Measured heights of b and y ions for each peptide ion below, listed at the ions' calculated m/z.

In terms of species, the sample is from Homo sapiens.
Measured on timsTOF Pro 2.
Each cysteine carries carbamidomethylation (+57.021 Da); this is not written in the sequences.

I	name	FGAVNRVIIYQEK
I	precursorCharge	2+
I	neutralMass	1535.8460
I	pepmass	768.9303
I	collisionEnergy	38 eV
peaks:
276.134;100.0 [b_3],
404.214;62.6 [y_3],
489.246;55.7 [b_5],
567.277;53.0 [y_4],
645.347;93.9 [b_6],
680.361;93.9 [y_5],
744.415;71.3 [b_7],
793.445;93.9 [y_6],
857.499;40.9 [b_8],
970.583;79.2 [b_9],
1133.647;71.3 [b_10],
1162.658;20.0 [y_9],
1261.705;82.6 [b_11],
1261.726;38.3 [y_10],
1390.748;62.6 [b_12]

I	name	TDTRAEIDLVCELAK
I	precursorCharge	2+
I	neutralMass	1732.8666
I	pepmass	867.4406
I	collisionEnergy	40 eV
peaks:
331.234;49.2 [y_3],
460.277;38.9 [y_4],
545.268;71.4 [b_5],
620.307;32.5 [y_5],
674.310;17.5 [b_6],
719.376;100.0 [y_6],
787.394;47.6 [b_7],
902.421;76.2 [b_8],
1015.505;87.3 [b_9],
1114.574;46.8 [b_10],
1274.604;32.5 [b_11],
1403.647;40.5 [b_12],
1587.768;17.5 [b_14]

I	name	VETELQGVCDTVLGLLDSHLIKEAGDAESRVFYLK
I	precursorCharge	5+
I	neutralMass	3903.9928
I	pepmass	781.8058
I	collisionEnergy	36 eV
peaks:
423.260;62.8 [y_3],
459.209;56.7 [b_4],
556.809;79.7 [y_9 2+],
570.329;15.5 [y_4],
572.293;67.6 [b_5],
678.351;52.1 [y_12 2+],
700.351;51.4 [b_6],
757.373;72.9 [b_7],
806.920;52.7 [y_14 2+],
856.441;72.9 [b_8],
863.462;82.4 [y_15 2+],
912.530;35.8 [y_7],
920.004;52.7 [y_16 2+],
988.534;57.4 [y_17 2+],
1016.472;29.1 [b_9],
1032.050;50.7 [y_18 2+],
1041.573;43.2 [y_8],
1089.563;38.5 [y_19 2+],
1112.610;93.3 [y_9],
1131.499;36.5 [b_10],
1146.105;62.8 [y_20 2+],
1202.647;40.6 [y_21 2+],
1227.637;67.6 [y_10],
1231.158;39.2 [y_22 2+],
1232.546;100.0 [b_11],
1331.615;56.7 [b_12],
1355.695;53.4 [y_12],
1484.738;39.9 [y_13]

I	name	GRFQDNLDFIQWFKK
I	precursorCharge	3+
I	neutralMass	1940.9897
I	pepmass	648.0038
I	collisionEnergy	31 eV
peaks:
275.208;42.3 [y_2],
302.646;36.3 [b_5 2+],
359.667;75.8 [b_6 2+],
361.198;50.7 [b_3],
368.711;72.1 [y_5 2+],
416.209;40.0 [b_7 2+],
422.276;49.8 [y_3],
425.253;67.9 [y_6 2+],
473.723;61.9 [b_8 2+],
489.257;39.1 [b_4],
498.787;66.1 [y_7 2+],
547.257;57.7 [b_9 2+],
556.300;48.4 [y_8 2+],
603.799;35.4 [b_10 2+],
604.284;92.1 [b_5],
608.355;57.7 [y_4],
612.842;52.1 [y_9 2+],
669.864;62.3 [y_10 2+],
718.327;62.8 [b_6],
727.377;35.4 [y_11 2+],
736.414;100.0 [y_5],
760.868;47.4 [b_12 2+],
831.411;46.5 [b_7],
849.498;62.8 [y_6],
898.449;77.2 [b_14 2+],
946.438;53.5 [b_8],
996.567;63.7 [y_7],
1093.506;79.1 [b_9],
1111.594;33.5 [y_8],
1206.590;29.8 [b_10],
1224.678;44.2 [y_9],
1520.728;38.1 [b_12],
1667.797;40.0 [b_13]

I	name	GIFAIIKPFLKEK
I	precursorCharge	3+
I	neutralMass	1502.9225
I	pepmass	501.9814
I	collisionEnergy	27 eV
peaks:
389.218;57.6 [b_4],
445.279;32.5 [y_7 2+],
501.821;45.0 [y_8 2+],
558.363;8.5 [y_9 2+],
593.882;100.0 [y_10 2+],
667.416;70.8 [y_11 2+],
761.456;49.4 [y_6],
889.551;22.5 [y_7],
1002.635;22.9 [y_8]

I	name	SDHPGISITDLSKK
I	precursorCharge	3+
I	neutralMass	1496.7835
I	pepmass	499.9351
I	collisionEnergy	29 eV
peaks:
275.208;14.4 [y_2],
340.125;25.7 [b_3],
346.203;13.5 [y_6 2+],
362.240;25.1 [y_3],
402.745;15.8 [y_7 2+],
437.178;10.3 [b_4],
446.261;21.6 [y_8 2+],
475.324;33.7 [y_4],
494.199;20.5 [b_5],
579.840;21.0 [y_11 2+],
590.351;45.4 [y_5],
607.283;16.0 [b_6],
648.370;19.5 [y_12 2+],
676.346;7.6 [b_13 2+],
691.398;100.0 [y_6],
694.315;39.2 [b_7],
705.883;30.4 [y_13 2+],
804.483;27.2 [y_7],
807.400;12.3 [b_8],
891.515;23.1 [y_8],
908.447;7.8 [b_9],
1023.474;7.3 [b_10],
1061.620;16.0 [y_10],
1158.673;5.9 [y_11],
1223.590;11.7 [b_12]

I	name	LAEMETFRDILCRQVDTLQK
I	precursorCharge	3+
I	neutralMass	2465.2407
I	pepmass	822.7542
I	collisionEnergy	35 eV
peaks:
275.171;74.2 [y_2],
489.303;49.2 [y_4],
687.382;73.5 [y_11 2+],
822.370;84.9 [b_7],
822.946;16.7 [y_13 2+],
896.480;73.5 [y_14 2+],
931.966;100.0 [b_15 2+],
989.480;80.3 [b_16 2+],
1011.526;56.1 [y_16 2+],
1093.498;14.4 [b_9],
1096.546;72.0 [b_18 2+],
1141.567;65.9 [y_18 2+],
1160.575;66.7 [b_19 2+]

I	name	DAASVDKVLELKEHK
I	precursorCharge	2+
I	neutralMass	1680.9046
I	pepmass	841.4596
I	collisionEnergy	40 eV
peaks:
413.214;32.3 [y_3],
444.209;78.2 [b_5],
783.436;35.5 [y_6],
786.399;100.0 [b_8],
896.520;48.4 [y_7],
899.483;52.4 [b_9],
1028.526;51.6 [b_10]

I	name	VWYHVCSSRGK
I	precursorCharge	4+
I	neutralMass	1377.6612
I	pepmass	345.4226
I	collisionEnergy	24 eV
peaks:
286.155;49.4 [b_2],
360.235;46.4 [y_3],
397.203;82.1 [y_7 2+],
447.267;33.9 [y_4],
449.218;62.5 [b_3],
465.732;73.8 [y_8 2+],
534.299;45.8 [y_5],
547.264;100.0 [y_9 2+],
586.277;35.1 [b_4],
588.274;69.0 [b_9 2+],
694.330;95.8 [y_6],
793.398;58.3 [y_7],
930.457;34.5 [y_8]

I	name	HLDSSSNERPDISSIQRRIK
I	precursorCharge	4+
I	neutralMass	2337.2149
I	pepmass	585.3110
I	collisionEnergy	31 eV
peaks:
251.150;100.0 [b_2],
260.197;74.6 [y_2],
366.177;50.8 [b_3],
450.791;66.7 [y_7 2+],
513.734;49.2 [b_9 2+],
540.241;62.5 [b_5],
550.849;56.6 [y_9 2+],
619.773;39.7 [b_11 2+],
627.273;28.1 [b_6],
656.888;56.6 [y_11 2+],
676.315;40.2 [b_12 2+],
741.316;33.3 [b_7],
763.348;62.9 [b_14 2+],
856.482;28.6 [y_14 2+],
899.998;93.1 [y_15 2+],
1026.460;53.4 [b_9],
1044.543;51.3 [y_18 2+]

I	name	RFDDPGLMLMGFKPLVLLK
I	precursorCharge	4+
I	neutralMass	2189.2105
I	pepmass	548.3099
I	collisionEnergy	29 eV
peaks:
341.747;46.1 [y_6 2+],
373.281;19.6 [y_3],
419.204;27.3 [b_3],
472.349;28.0 [y_4],
507.839;41.6 [y_9 2+],
534.231;100.0 [b_4],
573.359;34.6 [y_10 2+],
629.901;32.9 [y_11 2+],
682.486;48.2 [y_6],
688.305;53.1 [b_6],
695.422;36.0 [y_12 2+],
751.964;32.5 [y_13 2+],
780.474;35.7 [y_14 2+],
801.389;12.2 [b_7],
803.399;39.5 [b_14 2+],
829.001;16.4 [y_15 2+],
886.514;23.4 [y_16 2+],
909.476;26.9 [b_16 2+],
932.429;46.9 [b_8],
957.650;25.9 [y_8],
1014.671;32.9 [y_9],
1017.562;36.0 [y_18 2+],
1045.514;24.1 [b_9],
1145.712;32.9 [y_10],
1233.575;20.3 [b_11],
1258.796;23.4 [y_11]